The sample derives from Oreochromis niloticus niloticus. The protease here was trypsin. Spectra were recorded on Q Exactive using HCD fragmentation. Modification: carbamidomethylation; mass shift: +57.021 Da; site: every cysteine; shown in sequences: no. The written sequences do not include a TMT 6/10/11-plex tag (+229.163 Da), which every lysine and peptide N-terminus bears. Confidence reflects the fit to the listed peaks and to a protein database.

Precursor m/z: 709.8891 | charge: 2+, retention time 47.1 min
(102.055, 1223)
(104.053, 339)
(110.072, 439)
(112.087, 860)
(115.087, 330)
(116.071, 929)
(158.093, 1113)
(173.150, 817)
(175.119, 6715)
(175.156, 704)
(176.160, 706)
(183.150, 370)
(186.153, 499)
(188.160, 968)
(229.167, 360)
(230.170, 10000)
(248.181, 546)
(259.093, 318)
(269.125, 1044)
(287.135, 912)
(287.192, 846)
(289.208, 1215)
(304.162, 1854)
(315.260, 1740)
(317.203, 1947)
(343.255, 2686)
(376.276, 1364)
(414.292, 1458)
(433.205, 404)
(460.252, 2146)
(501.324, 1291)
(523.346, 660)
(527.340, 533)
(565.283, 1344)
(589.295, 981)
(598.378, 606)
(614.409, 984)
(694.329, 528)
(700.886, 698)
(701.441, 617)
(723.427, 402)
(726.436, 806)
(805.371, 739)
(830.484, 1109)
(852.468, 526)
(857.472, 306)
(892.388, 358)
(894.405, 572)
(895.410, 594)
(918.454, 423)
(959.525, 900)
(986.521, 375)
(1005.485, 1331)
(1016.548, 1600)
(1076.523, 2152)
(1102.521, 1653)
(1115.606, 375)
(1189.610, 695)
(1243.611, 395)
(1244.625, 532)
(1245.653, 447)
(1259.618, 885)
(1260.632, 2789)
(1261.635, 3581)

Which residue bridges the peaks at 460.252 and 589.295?
Difference 129.043, in line with glutamate (E) (residue mass 129.043).

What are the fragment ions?
102.055 Imm-E, 112.087 Imm-R-NH3, 158.093 y1-NH3+, 175.119 y1+, 230.170 intact tag, 259.093 EE internal, 287.135 y2-NH3+, 304.162 y2+, 315.260 a1+, 343.255 b1+, 414.292 b2+, 460.252 y4+, 501.324 b3+, 589.295 y5+, 614.409 b4+, 700.886 p-H2O++, 701.441 b5+, 805.371 y7+, 830.484 b6+, 918.454 y8+, 959.525 b7+, 1005.485 y9+, 1016.548 b8+, 1076.523 y10+

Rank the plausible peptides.
* LASISEEGVER (0.99)
Probably mixed in: SPLAQMEEER, 2+, precursor 709.86. Ions: 433.205 y3+, 527.340 b3+, 598.378 b4+, 726.436 b5+, 857.472 b6+, 892.388 y7+, 986.521 b7+, 1102.521 y9+